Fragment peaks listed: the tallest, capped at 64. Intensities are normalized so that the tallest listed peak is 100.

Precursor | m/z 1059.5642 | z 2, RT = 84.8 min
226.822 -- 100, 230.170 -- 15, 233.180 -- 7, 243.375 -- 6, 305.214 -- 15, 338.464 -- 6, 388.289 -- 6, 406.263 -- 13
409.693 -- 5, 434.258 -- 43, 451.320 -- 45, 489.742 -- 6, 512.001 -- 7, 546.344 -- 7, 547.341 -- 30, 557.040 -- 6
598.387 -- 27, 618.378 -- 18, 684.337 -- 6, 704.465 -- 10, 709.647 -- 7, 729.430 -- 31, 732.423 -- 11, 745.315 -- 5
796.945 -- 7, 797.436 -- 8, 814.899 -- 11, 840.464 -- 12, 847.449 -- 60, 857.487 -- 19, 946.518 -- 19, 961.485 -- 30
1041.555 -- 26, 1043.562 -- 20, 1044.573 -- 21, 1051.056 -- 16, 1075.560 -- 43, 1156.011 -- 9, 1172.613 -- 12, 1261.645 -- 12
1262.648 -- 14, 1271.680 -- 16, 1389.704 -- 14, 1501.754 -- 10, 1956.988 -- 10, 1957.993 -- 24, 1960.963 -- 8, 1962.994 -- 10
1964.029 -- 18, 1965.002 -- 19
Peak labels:
y1: 451.320
y2: 598.387
y3: 729.430
y4: 857.487
y5: 1043.562
y6: 1172.613
y7: 1271.680
b1: 434.258
b2: 547.341
b3: 618.378
b4: 732.423
b5: 847.449
b6: 946.518
b7: 1075.560
b8: 1261.645
b9: 1389.704
y4-NH3: 840.464
a1: 406.263
precursor-NH3++: 1051.056
cleaved tag: 305.214
y5 13C: 1044.573
b8 13C: 1262.648
Hits:
  (+304.21)-ELANDVEWQMFK(+304.21) 99%
Modified residues: a TMTpro tag on the N-terminus and a TMTpro tag on K12 | Formula: C84[13C]14H150N18[15N]4O27S | Calculated monoisotopic mass: 2117.1113 Da | Precursor mass error: +1.2 ppm | Intensity explained: 57% | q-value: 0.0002 | Protein match: Alpha-beta hydrolase superfamily protein (Bd0201, Q6MR93) | Position in protein: 118-129 | Observed mass: 2117.114 Da | Order not fixed by the main ion series: none

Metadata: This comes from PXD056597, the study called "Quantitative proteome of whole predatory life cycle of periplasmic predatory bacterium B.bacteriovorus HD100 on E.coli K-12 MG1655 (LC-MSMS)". Derived from Bdellovibrio bacteriovorus HD100. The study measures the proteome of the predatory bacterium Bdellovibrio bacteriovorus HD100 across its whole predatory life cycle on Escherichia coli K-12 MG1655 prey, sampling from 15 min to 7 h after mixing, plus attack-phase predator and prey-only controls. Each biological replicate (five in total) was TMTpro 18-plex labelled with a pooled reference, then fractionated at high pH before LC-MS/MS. The sample: strain: HD100 and K-12 MG1655; material: cell pellet; genotype: wild type; medium: Ca/HEPES buffer. Protease: trypsin. For these measurements the instrument was Orbitrap Fusion Lumos.